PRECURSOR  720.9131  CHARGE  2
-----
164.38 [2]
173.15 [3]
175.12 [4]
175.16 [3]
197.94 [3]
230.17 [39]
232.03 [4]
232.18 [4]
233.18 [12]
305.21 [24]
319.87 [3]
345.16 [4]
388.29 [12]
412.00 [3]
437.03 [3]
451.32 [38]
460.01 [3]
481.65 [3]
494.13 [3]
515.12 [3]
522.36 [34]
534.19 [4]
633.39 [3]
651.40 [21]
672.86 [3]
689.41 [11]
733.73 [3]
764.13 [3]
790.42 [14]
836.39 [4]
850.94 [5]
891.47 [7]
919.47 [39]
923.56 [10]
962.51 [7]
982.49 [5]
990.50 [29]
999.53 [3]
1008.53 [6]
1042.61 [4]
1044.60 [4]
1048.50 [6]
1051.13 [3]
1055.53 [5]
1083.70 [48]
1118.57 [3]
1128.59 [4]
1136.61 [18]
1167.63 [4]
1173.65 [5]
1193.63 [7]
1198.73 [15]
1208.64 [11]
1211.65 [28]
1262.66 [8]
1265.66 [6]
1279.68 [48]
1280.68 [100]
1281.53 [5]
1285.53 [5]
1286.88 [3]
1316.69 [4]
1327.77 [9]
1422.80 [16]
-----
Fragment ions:
451.32	y1 +K(+304.21)
522.36	y2 +A
651.40	y3 +E
1083.70	y4 +K(+304.21)
1198.73	y5 +D
1327.77	y6 +E
790.42	b4
919.47	b5 +E
990.50	b6 +A
633.39	y3-H2O
891.47	a5
962.51	a6
305.21	whole tag
Leading candidate: (+42.01)-AEDK(+304.21)EAK(+304.21) - 0.99
Modifications: acetylation on the N-terminus, a TMTpro tag on K4 and a TMTpro tag on K7; Chemical formula: C50[13C]14H107N11[15N]4O21; Mass error: -0.0 ppm; Explained intensity: 38%; Bonds covered: 6 of 6; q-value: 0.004; Precursor neutral mass: 1439.812 Da; Order not fixed by the main ion series: none

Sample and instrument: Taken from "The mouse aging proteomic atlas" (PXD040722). The biological material was derived from Mus musculus. Experimental condition: strain: C57BL/6J; genotype: wild type; mixed in run: ages 6, 15, 24 and 30 months. Digested with trypsin. Tandem mass spectra were obtained on Orbitrap Fusion Lumos.